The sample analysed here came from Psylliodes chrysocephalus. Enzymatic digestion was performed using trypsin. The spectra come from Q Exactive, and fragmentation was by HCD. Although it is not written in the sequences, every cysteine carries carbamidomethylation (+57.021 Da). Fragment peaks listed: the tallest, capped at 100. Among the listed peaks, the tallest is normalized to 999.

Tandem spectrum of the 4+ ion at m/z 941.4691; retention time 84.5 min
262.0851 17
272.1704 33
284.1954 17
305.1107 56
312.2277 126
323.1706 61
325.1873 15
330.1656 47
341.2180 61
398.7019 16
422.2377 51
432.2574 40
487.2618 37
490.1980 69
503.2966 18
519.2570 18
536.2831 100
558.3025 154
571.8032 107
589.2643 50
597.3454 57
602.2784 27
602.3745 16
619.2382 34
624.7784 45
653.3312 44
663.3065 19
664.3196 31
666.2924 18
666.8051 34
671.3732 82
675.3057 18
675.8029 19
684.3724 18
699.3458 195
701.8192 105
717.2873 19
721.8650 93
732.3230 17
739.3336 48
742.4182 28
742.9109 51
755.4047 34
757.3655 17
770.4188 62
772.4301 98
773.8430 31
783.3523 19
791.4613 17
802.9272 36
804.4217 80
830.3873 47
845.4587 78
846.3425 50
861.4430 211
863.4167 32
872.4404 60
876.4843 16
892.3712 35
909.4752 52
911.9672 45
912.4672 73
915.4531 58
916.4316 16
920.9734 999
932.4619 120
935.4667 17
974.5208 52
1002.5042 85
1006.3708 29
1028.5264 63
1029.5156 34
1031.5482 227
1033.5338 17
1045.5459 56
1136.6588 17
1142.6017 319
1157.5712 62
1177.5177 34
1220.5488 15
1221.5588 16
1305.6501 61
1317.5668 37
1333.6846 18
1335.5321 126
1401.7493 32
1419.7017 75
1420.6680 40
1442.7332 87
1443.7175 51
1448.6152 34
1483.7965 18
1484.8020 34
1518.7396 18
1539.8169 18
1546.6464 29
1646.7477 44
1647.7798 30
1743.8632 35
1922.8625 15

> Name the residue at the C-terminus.
Arginine, written R.

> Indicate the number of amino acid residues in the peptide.
Number of residues: 33.

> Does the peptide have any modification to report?
No reportable modification.

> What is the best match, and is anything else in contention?
#1 VVLPGMSACIECTLDLYPPQVNYPLCTIANTPR	99%

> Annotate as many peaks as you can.
  272.1704 y2
  487.2618 y4
  558.3025 y5
  671.3732 y6
  772.4301 y7
  932.4619 y8
  1045.5459 y9
  1142.6017 y10
  571.8032 y10^2+
  1305.6501 y11
  653.3312 y11^2+
  1419.7017 y12
  1743.8632 y15
  872.4404 y15^2+
  920.9734 y16^2+
  1002.5042 y17^2+
  312.2277 b3
  597.3454 b6
  684.3724 b7
  755.4047 b8
  915.4531 b9
  1028.5264 b10
  1157.5712 b11
  1646.7477 b15
  911.9672 y16-H2O^2+
  912.4672 y16-NH3^2+
  262.0851 int(CT)
  323.1706 int(PPQ)
  325.1873 int(PQV)
  330.1656 int(TLD)
  422.2377 int(PPQV)
  490.1980 int(CTLD)
  536.2831 int(PPQVN)
  699.3458 int(PPQVNY)

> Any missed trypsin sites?
No site was missed.

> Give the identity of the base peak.
m/z 920.9734 is identified as y16^2+, representing the last 16 residues (PPQVNYPLCTIANTPR), charge 2+.

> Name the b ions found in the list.
b3, b6, b7, b8, b9, b10, b11 and b15.